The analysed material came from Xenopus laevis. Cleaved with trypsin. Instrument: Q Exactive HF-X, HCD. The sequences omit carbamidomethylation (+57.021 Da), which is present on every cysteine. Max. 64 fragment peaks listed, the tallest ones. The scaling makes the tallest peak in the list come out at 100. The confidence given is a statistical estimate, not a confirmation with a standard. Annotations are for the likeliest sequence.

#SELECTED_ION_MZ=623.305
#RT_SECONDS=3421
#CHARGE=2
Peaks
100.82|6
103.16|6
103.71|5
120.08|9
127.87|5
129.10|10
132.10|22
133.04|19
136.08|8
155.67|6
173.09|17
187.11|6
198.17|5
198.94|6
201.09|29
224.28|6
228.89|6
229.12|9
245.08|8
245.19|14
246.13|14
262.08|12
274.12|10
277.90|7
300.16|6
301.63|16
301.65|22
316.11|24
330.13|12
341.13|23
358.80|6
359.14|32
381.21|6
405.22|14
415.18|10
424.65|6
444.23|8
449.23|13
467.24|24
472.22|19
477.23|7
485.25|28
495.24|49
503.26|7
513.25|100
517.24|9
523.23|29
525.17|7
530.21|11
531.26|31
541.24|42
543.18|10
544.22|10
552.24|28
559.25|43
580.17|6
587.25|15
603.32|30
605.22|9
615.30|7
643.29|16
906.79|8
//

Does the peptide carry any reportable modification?
None to report.

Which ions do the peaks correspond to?
132.10 = y1, 245.19 = y2, 405.22 = y3, 603.32 = y5, 201.09 = b2, 316.11 = b3, 415.18 = b4, 530.21 = b5, 643.29 = b6, 173.09 = a2, 615.30 = a6, 133.04 = imm(C(cam))

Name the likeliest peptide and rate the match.
1) AEDVDLPTCLL - 0.99